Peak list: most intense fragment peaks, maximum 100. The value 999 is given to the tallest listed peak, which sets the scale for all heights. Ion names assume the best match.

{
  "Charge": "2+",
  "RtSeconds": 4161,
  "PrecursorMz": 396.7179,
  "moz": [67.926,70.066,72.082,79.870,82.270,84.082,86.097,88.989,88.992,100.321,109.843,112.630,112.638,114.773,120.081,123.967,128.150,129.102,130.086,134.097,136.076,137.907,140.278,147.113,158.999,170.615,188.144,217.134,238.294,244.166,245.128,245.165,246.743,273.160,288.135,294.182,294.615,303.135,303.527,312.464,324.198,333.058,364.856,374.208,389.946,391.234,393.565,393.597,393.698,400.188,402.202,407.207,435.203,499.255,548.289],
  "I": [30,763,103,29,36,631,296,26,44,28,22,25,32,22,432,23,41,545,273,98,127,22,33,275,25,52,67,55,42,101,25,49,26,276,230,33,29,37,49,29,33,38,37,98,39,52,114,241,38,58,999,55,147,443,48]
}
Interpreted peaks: 147.113 y1 +K, 391.234 y3 +MI, 273.160 b3 +KGS, 402.202 b4 +E, 129.102 y1-18, 130.086 y1-17, 374.208 y3-17, 245.165 a3, 84.082 imm. K-17, 86.097 imm. L/I
Top candidate: KGSEMIK
Confidence: 0.40
Measured neutral mass: 791.421 Da

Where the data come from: The sample originates from Schistosoma mansoni. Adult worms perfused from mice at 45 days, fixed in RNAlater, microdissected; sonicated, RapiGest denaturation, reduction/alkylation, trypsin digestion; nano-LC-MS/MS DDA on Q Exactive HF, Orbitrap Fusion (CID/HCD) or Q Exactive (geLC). Recorded for this sample: material: esophageal fragment; time: adult, 45 days after mouse infection. Digested with trypsin.